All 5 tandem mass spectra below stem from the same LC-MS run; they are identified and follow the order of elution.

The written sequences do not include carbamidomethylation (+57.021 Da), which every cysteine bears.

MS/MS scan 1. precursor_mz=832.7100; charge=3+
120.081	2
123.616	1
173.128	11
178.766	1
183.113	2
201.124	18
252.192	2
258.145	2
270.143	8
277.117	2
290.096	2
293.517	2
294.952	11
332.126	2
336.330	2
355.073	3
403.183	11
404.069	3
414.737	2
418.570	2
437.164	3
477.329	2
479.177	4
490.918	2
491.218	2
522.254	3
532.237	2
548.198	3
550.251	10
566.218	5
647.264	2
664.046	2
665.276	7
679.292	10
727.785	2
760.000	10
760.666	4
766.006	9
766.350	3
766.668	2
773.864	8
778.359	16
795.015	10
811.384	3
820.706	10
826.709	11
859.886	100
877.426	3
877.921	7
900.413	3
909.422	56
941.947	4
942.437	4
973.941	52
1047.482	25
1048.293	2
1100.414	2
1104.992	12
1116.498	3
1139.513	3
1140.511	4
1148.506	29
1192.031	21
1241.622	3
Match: ISSDFEVGDSM(ox)ASEEVKQEHQK
Assignment confidence: 90%
Fragment assignments: 1241.622 y10, 773.864 y13++, 859.886 y15++, 909.422 y16++, 973.941 y17++, 1047.482 y18++, 1104.992 y19++, 1148.506 y20++, 766.006 y20+++, 1192.031 y21++, 795.015 y21+++, 201.124 b2, 403.183 b4, 550.251 b5, 679.292 b6, 778.359 b7, 258.145 y2-NH3, 877.426 y16-CH4SO++, 900.413 y16-H2O++, 941.947 y17-CH4SO++, 1139.513 y20-H2O++, 183.113 b2-H2O, 270.143 b3-H2O, 532.237 b5-H2O, 173.128 a2, 522.254 a5, 811.384 parent-CH4SO+++, 826.709 parent-H2O+++, 277.117 int. FE, 290.096 int. SSD, 437.164 int. SSDF, 479.177 int. SDFE, 491.218 int. DFEV, 120.081 immonium F

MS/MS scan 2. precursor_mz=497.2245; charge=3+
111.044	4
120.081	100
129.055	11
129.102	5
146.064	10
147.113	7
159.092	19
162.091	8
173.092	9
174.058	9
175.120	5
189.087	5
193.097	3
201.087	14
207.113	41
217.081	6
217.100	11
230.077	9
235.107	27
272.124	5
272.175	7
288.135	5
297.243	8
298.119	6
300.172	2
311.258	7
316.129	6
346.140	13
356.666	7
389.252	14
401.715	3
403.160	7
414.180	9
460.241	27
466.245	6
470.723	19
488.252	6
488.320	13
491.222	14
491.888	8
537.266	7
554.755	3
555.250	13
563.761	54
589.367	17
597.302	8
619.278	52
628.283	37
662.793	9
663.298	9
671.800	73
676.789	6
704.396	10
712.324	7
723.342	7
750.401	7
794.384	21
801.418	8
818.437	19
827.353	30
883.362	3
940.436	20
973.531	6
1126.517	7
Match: FSQ(deam)WLDDHPSEK
Assignment confidence: 99%
Fragment assignments: 147.113 y1, 460.241 y4, 597.302 y5, 712.324 y6, 356.666 y6++, 827.353 y7, 414.180 y7++, 940.436 y8, 470.723 y8++, 1126.517 y9, 563.761 y9++, 628.283 y10++, 671.800 y11++, 235.107 b2, 129.102 y1-H2O, 173.092 y3-H2O++, 554.755 y9-H2O++, 555.250 y9-NH3++, 619.278 y10-H2O++, 662.793 y11-H2O++, 217.100 b2-H2O, 346.140 b3-H2O, 207.113 a2, 491.222 parent-H2O+++, 189.087 int. SQ(deam)-CO, 217.081 int. SQ(deam), 272.175 int. WL-CO, 288.135 int. Q(deam)W-CO, 300.172 int. WL, 316.129 int. Q(deam)W, 403.160 int. SQ(deam)W, 120.081 immonium F, 159.092 immonium W, 663.298 y11-H2O++ iso1

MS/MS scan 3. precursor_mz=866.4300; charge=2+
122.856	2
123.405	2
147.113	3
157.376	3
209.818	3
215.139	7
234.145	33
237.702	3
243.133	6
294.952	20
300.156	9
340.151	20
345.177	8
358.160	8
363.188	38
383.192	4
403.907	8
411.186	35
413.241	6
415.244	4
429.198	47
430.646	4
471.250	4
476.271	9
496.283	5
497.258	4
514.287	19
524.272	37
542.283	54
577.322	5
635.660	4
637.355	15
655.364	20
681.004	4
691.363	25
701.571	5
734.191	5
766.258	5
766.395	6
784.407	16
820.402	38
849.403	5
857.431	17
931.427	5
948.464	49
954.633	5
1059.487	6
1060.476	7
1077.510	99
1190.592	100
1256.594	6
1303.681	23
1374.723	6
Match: ELDALLEQQ(deam)NTIESK
Assignment confidence: 90%
Fragment assignments: 147.113 y1, 234.145 y2, 363.188 y3, 476.271 y4, 577.322 y5, 691.363 y6, 820.402 y7, 948.464 y8, 1077.510 y9, 1190.592 y10, 1303.681 y11, 1374.723 y12, 243.133 b2, 358.160 b3, 429.198 b4, 542.283 b5, 655.364 b6, 784.407 b7, 1256.594 b11, 345.177 y3-H2O, 931.427 y8-NH3, 1059.487 y9-H2O, 1060.476 y9-NH3, 340.151 b3-H2O, 411.186 b4-H2O, 524.272 b5-H2O, 637.355 b6-H2O, 766.395 b7-H2O, 215.139 a2, 514.287 a5, 857.431 parent-H2O++, 300.156 int. LDA, 413.241 int. LDAL

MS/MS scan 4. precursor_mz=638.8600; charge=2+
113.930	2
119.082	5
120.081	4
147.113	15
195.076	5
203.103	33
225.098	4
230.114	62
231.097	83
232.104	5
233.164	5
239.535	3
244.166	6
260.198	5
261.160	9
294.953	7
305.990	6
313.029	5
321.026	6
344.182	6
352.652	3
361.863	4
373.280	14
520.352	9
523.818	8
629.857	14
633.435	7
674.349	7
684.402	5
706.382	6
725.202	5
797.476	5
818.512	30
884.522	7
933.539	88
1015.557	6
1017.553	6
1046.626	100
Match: TQ(deam)IDGQLFLIK
Assignment confidence: 99%
Fragment assignments: 147.113 y1, 260.198 y2, 373.280 y3, 520.352 y4, 633.435 y5, 818.512 y7, 933.539 y8, 1046.626 y9, 523.818 y9++, 231.097 b2, 344.182 b3, 203.103 a2, 629.857 parent-H2O++, 233.164 int. LF-CO, 261.160 int. LF, 120.081 immonium F

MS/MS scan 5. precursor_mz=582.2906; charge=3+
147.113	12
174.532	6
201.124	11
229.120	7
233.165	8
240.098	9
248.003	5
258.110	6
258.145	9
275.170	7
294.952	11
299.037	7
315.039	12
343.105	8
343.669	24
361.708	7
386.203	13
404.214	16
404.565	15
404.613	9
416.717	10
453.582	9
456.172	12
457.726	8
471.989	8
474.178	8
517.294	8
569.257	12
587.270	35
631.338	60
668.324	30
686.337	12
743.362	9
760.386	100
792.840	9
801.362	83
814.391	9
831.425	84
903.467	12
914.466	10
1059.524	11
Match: EQSELVDLAENIQ(deam)QK
Assignment confidence: 90%
Alternatives: EQSELVDLAENIQQ(deam)K (prob. 5%)
These differ only in where the modification sits.
Fragment assignments for the leading candidate: 147.113 y1, 275.170 y2, 404.214 y3, 517.294 y4, 631.338 y5, 760.386 y6, 831.425 y7, 1059.524 y9, 258.110 b2, 474.178 b4, 587.270 b5, 686.337 b6, 801.362 b7, 258.145 y2-NH3, 386.203 y3-H2O, 743.362 y6-NH3, 814.391 y7-NH3, 240.098 b2-H2O, 456.172 b4-H2O, 569.257 b5-H2O, 668.324 b6-H2O, 201.124 int. DL-CO, 229.120 int. DL

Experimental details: Organism: Homo sapiens. The digest was prepared with trypsin. Tandem mass spectra were obtained by HCD.